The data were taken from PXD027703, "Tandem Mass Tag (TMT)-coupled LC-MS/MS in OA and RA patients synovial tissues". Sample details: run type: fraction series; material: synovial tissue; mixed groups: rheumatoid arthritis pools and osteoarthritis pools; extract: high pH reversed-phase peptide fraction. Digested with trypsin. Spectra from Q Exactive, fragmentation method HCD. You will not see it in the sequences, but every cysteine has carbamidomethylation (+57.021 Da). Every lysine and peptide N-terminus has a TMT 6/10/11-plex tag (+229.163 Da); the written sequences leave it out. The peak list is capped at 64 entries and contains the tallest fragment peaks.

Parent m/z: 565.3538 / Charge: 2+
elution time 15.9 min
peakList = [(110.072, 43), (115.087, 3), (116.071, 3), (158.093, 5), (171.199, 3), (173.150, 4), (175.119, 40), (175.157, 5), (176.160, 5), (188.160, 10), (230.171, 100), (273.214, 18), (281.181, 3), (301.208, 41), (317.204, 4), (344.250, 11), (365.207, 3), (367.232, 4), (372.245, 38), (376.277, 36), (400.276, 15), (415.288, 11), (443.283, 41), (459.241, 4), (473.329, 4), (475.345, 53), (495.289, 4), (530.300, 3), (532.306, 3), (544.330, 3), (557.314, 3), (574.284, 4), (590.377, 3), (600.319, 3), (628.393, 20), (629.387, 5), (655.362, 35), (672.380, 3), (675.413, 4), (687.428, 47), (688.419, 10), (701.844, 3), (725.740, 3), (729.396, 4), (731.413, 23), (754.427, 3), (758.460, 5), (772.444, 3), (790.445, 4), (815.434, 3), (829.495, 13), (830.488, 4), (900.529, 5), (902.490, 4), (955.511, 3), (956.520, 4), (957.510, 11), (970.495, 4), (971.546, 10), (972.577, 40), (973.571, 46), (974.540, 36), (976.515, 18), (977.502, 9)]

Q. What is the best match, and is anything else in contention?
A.
- AAAPDVK: 99%

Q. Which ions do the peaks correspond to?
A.
376.277 → y1
475.345 → y2
590.377 → y3
687.428 → y4
758.460 → y5
829.495 → y6
301.208 → b1
372.245 → b2
443.283 → b3
655.362 → b5
754.427 → b6
273.214 → a1
344.250 → a2
415.288 → a3
230.171 → whole tag

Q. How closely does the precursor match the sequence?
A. Error in ppm: +1.9 (calculated m/z 565.3527).

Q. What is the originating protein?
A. Tenascin (TNC, P24821), residues 114 to 120.

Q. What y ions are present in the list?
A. y1, y2, y3, y4, y5 and y6.

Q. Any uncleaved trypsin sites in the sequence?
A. No.